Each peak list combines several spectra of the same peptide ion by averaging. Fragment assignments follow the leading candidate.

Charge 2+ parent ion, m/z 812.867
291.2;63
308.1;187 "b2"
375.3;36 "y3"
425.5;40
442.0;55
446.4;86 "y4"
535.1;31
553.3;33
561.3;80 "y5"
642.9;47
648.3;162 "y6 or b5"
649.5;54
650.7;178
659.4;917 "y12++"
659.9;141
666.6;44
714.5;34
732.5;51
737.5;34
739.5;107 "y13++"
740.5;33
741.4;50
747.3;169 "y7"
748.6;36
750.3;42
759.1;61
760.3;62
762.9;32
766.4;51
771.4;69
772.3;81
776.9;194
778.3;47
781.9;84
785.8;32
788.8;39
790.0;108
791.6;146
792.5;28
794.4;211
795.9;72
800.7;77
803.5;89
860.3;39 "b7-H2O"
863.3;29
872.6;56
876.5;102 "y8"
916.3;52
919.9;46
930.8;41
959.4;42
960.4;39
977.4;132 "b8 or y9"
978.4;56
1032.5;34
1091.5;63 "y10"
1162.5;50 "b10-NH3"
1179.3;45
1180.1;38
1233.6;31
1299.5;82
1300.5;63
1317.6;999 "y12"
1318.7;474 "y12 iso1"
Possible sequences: {"FC(+57.02)PENTEVSDASIR": "99%"}
Theoretical neutral mass: 1623.7199 Da
Intensity explained: 54%
Cleavages seen: 8 of 13
Protein: GID complex subunit 1 (gid1, O94712)
Protein positions: 288-301
Organism: Schizosaccharomyces pombe

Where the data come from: The sample material stems from Schizosaccharomyces pombe. Which fragmentation method? CID. The fragment scans are low resolution (about ±0.5 m/z).